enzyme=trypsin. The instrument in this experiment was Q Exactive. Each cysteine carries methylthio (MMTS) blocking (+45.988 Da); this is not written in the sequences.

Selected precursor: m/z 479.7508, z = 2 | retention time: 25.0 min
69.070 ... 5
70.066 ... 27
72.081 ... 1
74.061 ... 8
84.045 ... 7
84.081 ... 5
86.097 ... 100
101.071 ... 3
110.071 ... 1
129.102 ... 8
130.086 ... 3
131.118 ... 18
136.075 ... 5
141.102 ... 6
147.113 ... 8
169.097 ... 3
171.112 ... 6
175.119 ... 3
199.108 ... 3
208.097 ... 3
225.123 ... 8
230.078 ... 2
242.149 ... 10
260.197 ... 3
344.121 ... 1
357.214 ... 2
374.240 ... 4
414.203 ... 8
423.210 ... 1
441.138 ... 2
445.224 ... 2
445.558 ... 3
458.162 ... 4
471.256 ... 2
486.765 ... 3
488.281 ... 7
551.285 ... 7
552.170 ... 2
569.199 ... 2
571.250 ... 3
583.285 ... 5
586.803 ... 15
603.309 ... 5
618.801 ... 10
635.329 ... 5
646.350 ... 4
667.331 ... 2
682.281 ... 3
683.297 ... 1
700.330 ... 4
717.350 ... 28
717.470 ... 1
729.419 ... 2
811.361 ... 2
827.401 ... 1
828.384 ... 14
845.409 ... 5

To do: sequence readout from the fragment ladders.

The neutral mass of the precursor (m/z 479.7508, 2+) is 957.487 Da.

From the C-terminus, the y series, with water plus one proton (19.018) as its origin:
y1 147.113: +128.095 = K
y2 260.197: +113.084 = L/I
y3 374.240: +114.043 = N
y4 488.281: +114.041 = N
y5 603.309: +115.028 = D
y6 717.350: +114.041 = N
y7 845.409: +128.059 = Q
From the final y ion to the full peptide (MH+): 113.09 = L/I

It matches IQNDNNLK, which is 957.488 Da by calculation. Telling L from I takes more than these masses.

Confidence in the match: very strong
Ions assigned:
  86.097 Imm-L/I
  717.350 y6
  828.384 y7-17
  242.149 b2
  414.203 y7-18^2
  129.102 y1-18
  225.123 b2-17
  147.113 y1
  84.045 Imm-Q-17
  488.281 y4
  845.409 y7
  84.081 Imm-K-17
  603.309 y5
  700.330 y6-17
  374.240 y3
  458.162 int(NDNN)
  130.086 y1-17
  682.281 b6-17
  260.197 y2
  101.071 Imm-Q
  230.078 int(ND)
  471.256 y4-17
  357.214 y3-17
  423.210 y7^2
  344.121 int(NDN)
  827.401 y7-18